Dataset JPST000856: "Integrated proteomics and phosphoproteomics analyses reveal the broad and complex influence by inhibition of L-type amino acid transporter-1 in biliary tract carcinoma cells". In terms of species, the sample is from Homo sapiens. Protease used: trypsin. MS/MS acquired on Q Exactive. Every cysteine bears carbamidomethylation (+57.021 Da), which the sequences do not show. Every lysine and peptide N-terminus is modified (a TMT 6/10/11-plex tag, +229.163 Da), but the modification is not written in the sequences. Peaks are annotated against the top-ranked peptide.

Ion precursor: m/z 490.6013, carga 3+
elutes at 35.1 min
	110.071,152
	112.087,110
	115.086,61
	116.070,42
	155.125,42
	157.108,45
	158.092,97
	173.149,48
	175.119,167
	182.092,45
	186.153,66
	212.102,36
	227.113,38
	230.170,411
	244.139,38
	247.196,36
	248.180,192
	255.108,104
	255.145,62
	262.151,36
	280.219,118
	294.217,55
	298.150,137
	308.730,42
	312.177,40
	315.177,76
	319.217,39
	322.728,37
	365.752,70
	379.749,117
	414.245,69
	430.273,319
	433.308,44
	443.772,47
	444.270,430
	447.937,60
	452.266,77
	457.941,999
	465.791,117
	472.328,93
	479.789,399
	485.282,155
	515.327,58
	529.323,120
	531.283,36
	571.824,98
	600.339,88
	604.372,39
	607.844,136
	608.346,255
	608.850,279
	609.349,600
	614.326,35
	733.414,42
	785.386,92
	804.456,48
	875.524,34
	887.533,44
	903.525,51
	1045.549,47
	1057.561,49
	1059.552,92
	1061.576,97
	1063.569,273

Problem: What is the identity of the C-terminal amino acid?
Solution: It is arginine (R).

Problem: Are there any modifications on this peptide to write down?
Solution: Yes. Modification list: phosphorylation on S8.

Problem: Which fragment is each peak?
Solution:
| m/z | ion |
|---|---|
| 112.087 | imm(R-NH3) |
| 157.108 | y1-H2O |
| 158.092 | y1-NH3 |
| 175.119 | y1 |
| 230.170 | whole tag |
| 244.139 | y2-H3PO4 |
| 294.217 | b1²⁺ |
| 315.177 | y3-H3PO4 |
| 322.728 | b2²⁺ |
| 379.749 | b3²⁺ |
| 414.245 | y4-H3PO4 |
| 444.270 | b4²⁺ |
| 457.941 | precursor-H3PO4³⁺ |
| 479.789 | b5²⁺ |
| 485.282 | y5-H3PO4 |
| 529.323 | b6²⁺ |
| 614.326 | y6-H3PO4 |
| 785.386 | y8-H3PO4 |
| 887.533 | b4 |

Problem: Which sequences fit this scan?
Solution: KGNEAVAS(+79.97)R, probability 99%

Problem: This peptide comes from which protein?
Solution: Golgi membrane protein 1 (GOLM1, Q8NBJ4), residues 180 to 188.

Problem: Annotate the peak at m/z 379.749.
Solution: That peak, m/z 379.749, is b3²⁺: the first 3 residues (KGN), charge 2+.